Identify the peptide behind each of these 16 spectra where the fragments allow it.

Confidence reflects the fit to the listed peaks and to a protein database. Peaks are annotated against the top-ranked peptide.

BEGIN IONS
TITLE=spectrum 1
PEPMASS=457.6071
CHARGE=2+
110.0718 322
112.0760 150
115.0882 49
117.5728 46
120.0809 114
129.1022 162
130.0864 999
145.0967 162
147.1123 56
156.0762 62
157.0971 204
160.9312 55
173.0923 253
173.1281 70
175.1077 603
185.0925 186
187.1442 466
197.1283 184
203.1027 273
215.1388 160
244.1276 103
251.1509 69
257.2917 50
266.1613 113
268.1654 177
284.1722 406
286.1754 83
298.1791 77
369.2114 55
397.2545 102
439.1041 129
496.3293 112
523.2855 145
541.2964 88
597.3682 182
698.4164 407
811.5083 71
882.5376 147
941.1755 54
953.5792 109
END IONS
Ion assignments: no ion series assigned
Best hit: none found

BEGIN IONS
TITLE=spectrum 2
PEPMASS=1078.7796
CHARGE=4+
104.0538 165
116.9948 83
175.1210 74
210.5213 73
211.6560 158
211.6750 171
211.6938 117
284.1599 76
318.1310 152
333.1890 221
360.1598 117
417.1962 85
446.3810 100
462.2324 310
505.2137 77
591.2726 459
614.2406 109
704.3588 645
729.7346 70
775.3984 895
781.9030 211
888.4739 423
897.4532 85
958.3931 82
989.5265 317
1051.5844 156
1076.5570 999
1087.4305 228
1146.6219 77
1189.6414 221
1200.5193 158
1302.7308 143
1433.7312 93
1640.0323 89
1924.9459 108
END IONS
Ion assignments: y1 +R (175.1210); y3 +GT (333.1890); y4 +E (462.2324); y5 +E (591.2726); y6 +I (704.3588); y7 +A (775.3984); y8 +I (888.4739); y9 +T (989.5265); y10 +S (1076.5570); y11 +I (1189.6414); y12 +L (1302.7308); b3 +TTD (318.1310); b4 +V (417.1962); b10 (1051.5844); b15++ (781.9030); int. VEM (360.1598); int. PGDNTE (614.2406); immonium M (104.0538)
Best hit: TTDVTGIIHLPEGVEMVMPGDNTEMNVELISTIAIEEGTR
Confidence in the match: good
Close rivals: none in contention
Calculated monoisotopic mass: 4311.0960 Da
Explained intensity: 76%

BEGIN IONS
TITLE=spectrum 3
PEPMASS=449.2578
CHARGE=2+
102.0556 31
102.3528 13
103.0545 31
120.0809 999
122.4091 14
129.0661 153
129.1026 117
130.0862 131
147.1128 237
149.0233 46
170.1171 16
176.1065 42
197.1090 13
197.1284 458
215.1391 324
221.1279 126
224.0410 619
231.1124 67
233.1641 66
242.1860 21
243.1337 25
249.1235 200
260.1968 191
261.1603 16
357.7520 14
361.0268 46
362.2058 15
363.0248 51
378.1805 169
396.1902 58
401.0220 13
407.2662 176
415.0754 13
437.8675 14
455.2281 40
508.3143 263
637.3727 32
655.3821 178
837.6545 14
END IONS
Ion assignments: y1 +K (147.1128); y2 +L (260.1968); y3 +F (407.2662); y4 +T (508.3143); y5 +F (655.3821); b2 +EI (243.1337); y1-H2O (129.1026); y1-NH3 (130.0862); y2-H2O (242.1860); y5-H2O (637.3727); a1 (102.0556); a2 (215.1391); a3 (362.2058); int. FT-CO (221.1279); int. FT-H2O (231.1124); int. IF-CO (233.1641); int. FT (249.1235); int. IF (261.1603); int. FTF-H2O (378.1805); int. FTF (396.1902); immonium F (120.0809)
Best hit: EIFTFLK
Confidence in the match: good
Close rivals: none in contention
Calculated monoisotopic mass: 896.5008 Da
Explained intensity: 68%

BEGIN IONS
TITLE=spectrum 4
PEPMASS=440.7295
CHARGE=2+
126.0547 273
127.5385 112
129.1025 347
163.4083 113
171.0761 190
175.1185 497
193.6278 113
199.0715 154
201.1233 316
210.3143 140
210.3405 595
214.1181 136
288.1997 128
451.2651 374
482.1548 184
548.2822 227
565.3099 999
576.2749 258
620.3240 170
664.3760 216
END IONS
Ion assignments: y1 +R (175.1185); y2 +L (288.1997); y3 +Y (451.2651); y4 +N (565.3099); y5 +V (664.3760); y4-NH3 (548.2822); b2-H2O (199.0715); int. VN (214.1181)
Best hit: ESVNYLR
Confidence in the match: firm
Close rivals: none in contention
Calculated monoisotopic mass: 879.4450 Da
Explained intensity: 49%

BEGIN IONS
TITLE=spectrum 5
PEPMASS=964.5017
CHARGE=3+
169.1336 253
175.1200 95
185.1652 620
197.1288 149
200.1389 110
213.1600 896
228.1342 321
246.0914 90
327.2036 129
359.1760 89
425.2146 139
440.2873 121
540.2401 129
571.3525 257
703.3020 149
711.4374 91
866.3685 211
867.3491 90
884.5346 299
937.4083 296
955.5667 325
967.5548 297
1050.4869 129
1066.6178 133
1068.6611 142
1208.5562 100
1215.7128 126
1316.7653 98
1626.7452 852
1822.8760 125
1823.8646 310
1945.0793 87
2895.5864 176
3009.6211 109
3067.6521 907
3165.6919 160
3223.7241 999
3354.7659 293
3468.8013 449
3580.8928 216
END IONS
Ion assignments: y7 (955.5667); y8 +L (1068.6611); b17 (1823.8646)
Best hit: DDM[+15.9949]LDTSVVVSHPSPINLIKYFTRK
Confidence in the match: tentative
Close rivals: none in contention

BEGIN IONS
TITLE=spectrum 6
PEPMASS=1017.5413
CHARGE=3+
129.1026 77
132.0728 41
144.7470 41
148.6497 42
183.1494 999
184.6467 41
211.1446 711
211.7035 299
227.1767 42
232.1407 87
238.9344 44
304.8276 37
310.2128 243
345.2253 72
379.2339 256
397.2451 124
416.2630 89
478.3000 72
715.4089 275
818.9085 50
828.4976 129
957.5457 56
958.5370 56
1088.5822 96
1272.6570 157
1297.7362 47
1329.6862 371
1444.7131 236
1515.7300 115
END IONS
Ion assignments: no ion series assigned
Best hit: unidentified

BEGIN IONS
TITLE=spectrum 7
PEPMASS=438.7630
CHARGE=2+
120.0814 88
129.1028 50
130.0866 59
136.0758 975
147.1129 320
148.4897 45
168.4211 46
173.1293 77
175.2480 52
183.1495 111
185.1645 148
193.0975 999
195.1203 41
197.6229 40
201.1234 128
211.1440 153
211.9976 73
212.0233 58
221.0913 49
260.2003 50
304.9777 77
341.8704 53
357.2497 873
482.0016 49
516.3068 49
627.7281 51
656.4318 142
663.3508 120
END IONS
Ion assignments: y1 +K (147.1129); y2 +L (260.2003); y3 +P (357.2497); y6 +SLV (656.4318); b2 +GY (221.0913); y1-H2O (129.1028); y1-NH3 (130.0866); a2 (193.0975); int. SL-CO (173.1293); int. PL-CO (183.1495); int. SL (201.1234); int. PL (211.1440); immonium Y (136.0758)
Best hit: GYSLVPLK
Confidence in the match: tentative
Close rivals: none in contention

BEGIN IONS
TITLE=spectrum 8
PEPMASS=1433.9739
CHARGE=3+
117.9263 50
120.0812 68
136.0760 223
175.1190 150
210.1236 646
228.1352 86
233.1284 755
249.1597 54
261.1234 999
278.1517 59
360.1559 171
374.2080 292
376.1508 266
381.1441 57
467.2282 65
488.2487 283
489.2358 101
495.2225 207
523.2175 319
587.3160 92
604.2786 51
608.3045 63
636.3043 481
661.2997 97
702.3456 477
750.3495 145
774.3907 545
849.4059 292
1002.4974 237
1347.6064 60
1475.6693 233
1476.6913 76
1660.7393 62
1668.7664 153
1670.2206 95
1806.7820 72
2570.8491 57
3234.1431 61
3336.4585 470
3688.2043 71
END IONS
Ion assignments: y1 +R (175.1190); y3 +YE (467.2282); y4 +H (604.2786); y5 +G (661.2997); y6 +L (774.3907); y8 +LD (1002.4974); y11 +ETD (1347.6064); y13 +GA (1475.6693); y16 +TDD (1806.7820); y30 (3336.4585); y30++ (1668.7664); b3 +FDP (360.1559); b4 +Y (523.2175); b5 +I (636.3043); b6 +N (750.3495); b7 +V (849.4059); a4 (495.2225); a5 (608.3045); int. IN (228.1352); int. PY-CO (233.1284); int. PY (261.1234); int. PYI (374.2080); int. DPY (376.1508); int. PYIN (488.2487); int. DPYI (489.2358); int. PYINV (587.3160); int. PYINVD (702.3456); immonium F (120.0812); immonium Y (136.0760)
Best hit: FDPYINVDPGTMSPYQHGEVFVTDDGAETDLDLGHYER
Confidence in the match: good
Close rivals: none in contention
Calculated monoisotopic mass: 4298.9015 Da
Explained intensity: 85%

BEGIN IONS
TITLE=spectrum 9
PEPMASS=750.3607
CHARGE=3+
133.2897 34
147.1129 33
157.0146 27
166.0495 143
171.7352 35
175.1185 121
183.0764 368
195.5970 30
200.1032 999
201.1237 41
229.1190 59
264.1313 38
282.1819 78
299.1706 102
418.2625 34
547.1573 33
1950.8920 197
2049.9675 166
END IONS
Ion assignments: no ion series assigned
Best hit: no confident match

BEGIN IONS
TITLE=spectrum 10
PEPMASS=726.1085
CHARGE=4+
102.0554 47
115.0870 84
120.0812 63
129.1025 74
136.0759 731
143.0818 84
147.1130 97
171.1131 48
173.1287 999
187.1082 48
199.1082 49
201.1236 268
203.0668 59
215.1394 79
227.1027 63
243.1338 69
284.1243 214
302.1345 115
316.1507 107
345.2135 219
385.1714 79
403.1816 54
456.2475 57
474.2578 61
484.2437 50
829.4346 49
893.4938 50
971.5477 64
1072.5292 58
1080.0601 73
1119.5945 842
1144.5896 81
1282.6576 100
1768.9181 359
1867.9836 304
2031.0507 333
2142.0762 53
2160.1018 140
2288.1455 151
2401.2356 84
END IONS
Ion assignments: y6 (829.4346); y8 +NE (1072.5292); y18 (2160.1018); y18-H2O (2142.0762); immonium E (102.0554); immonium F (120.0812)
Best hit: DPRFPEGINVEFVETVNEQELHFR
Confidence in the match: tentative
Close rivals: none in contention

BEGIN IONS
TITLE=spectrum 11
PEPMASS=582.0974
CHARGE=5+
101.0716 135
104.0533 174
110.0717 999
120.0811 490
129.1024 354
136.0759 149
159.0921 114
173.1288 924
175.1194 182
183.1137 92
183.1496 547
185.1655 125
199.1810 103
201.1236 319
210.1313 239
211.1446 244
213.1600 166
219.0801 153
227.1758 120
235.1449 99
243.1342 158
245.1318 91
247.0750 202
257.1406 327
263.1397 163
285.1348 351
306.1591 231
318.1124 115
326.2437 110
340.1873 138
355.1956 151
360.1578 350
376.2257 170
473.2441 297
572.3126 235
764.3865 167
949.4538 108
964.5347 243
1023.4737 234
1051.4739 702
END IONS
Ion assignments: y8 (949.4538); b2 +HF (285.1348); b9 (1051.4739); y1-H2O (129.1024); y2-NH3 (201.1236); a2 (257.1406); a9 (1023.4737); int. IEP (340.1873); immonium H (110.0717); immonium F (120.0811)
Best hit: HFGDSDRVHLIEPLEVIDFHNFAAK
Confidence in the match: tentative
Close rivals: none in contention

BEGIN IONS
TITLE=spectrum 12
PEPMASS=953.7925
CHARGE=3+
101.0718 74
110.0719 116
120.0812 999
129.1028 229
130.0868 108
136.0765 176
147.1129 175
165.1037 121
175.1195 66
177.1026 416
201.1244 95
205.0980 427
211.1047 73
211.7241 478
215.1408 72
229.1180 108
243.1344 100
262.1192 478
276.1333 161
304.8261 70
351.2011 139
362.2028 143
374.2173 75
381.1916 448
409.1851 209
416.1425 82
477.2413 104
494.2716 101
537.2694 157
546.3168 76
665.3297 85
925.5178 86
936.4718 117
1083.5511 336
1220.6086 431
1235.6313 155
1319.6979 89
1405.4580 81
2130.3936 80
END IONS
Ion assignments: y1 +K (147.1129); y3 +GF (351.2011); y5 +GE (537.2694); y6 +Q (665.3297); y9 +SAI (936.4718); y10 +F (1083.5511); y11 +H (1220.6086); y12 +V (1319.6979); b2 +GF (205.0980); b3 +G (262.1192); b4 +F (409.1851); y1-H2O (129.1028); y1-NH3 (130.0868); y7-NH3++ (381.1916); a2 (177.1026); int. EV-CO (201.1244); int. IE-CO (215.1408); int. EV (229.1180); int. IE (243.1344); int. GQDD (416.1425); immonium Q (101.0718); immonium H (110.0719); immonium F (120.0812)
Best hit: GFGFIEVEGQDDVFVHFSAIQGEGFK
Confidence in the match: good
Close rivals: none in contention
Calculated monoisotopic mass: 2858.3552 Da
Explained intensity: 73%

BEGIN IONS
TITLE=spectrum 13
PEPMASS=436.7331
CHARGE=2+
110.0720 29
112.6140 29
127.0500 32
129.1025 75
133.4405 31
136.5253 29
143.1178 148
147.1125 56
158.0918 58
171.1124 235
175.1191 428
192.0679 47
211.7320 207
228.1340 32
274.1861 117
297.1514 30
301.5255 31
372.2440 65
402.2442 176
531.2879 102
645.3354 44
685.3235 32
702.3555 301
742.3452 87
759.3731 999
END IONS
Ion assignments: y1 +R (175.1191); y5 (645.3354); y6 +N (759.3731); b2 +LN (228.1340); y1-NH3 (158.0918); y6-NH3 (742.3452)
Best hit: LNDLQNR
Confidence in the match: speculative
Close rivals: none in contention

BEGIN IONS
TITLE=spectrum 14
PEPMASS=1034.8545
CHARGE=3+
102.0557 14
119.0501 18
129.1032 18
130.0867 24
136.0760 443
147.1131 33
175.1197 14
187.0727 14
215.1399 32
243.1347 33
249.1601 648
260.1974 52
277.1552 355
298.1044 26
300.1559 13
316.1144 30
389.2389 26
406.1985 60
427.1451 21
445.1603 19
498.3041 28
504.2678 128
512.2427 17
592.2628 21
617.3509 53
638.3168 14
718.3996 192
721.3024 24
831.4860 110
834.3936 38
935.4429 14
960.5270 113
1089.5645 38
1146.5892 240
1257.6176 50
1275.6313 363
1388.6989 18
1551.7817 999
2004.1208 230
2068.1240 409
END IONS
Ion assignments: no ion series assigned
Best hit: unassigned

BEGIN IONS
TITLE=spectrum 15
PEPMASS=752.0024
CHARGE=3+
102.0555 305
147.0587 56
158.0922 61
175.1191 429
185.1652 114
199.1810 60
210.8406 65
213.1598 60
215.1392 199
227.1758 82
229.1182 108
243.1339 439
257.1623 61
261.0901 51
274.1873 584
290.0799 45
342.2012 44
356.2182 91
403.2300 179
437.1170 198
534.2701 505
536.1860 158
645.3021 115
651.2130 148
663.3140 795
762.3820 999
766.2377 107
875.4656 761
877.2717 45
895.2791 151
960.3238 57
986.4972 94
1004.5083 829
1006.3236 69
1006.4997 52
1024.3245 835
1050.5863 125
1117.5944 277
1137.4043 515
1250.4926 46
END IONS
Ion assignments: y1 +R (175.1191); y2 +V (274.1873); y3 +E (403.2300); y4 +M (534.2701); y5 +E (663.3140); y6 +V (762.3820); y7 +L (875.4656); y8 +E (1004.5083); y9 +L (1117.5944); b2 +C[+71.0371]D (290.0799); b3 +M[+15.9949] (437.1170); b4 +V (536.1860); b5 +D (651.2130); b6 +D (766.2377); b7 +E (895.2791); b8 +E (1024.3245); b9 +L (1137.4043); b10 +L (1250.4926); y1-NH3 (158.0922); y2-NH3 (257.1623); y5-H2O (645.3021); y8-H2O (986.4972); b7-H2O (877.2717); b8-CH4SO (960.3238); a1 (147.0587); int. LV-CO (185.1652); int. LL-CO (199.1810); int. LV (213.1598); int. EL-CO (215.1392); int. LL (227.1758); int. VE (229.1182); int. EL (243.1339); int. EM (261.0901); int. ELV (342.2012); int. ELL (356.2182); immonium E (102.0555)
Best hit: C[+71.0371]DM[+15.9949]VDDEELLELVEMEVR
Confidence in the match: good
Close rivals: none in contention

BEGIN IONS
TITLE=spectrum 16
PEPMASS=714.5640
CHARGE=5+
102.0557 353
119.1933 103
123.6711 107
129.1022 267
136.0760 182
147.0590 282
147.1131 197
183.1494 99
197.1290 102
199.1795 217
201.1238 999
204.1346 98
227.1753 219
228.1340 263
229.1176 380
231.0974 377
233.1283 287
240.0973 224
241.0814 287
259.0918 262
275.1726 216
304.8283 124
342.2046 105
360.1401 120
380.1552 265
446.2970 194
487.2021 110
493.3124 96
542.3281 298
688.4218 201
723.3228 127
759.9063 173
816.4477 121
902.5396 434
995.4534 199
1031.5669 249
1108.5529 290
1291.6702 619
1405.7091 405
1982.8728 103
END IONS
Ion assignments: y1 +K (147.1131); y2 +G (204.1346); y3 +A (275.1726); y6 +PGI (542.3281); y10 (1031.5669); y12 +PY (1291.6702); y13 +N (1405.7091); y14++ +L (759.9063); y15++ +I (816.4477); b2 +DL (229.1176); b8 (995.4534); b9 +L (1108.5529); y1-H2O (129.1022); a2 (201.1238); int. II-CO (199.1795); int. II (227.1753); int. LN (228.1340); int. TE (231.0974); int. EE-H2O (241.0814); int. EE (259.0918); int. LDI (342.2046); int. TEE (360.1401); int. EELD (487.2021); immonium E (102.0557); immonium Y (136.0760)
Best hit: DLC[+71.0371]LQHDVLTEEELDIILNPYEMTKPGIAGK
Confidence in the match: good
Close rivals: none in contention

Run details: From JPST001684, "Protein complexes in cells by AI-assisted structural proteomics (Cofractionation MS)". Organism of origin: Bacillus subtilis subsp. subtilis str. 168. Peptides were generated by digestion with trypsin. Spectrometer: Q Exactive.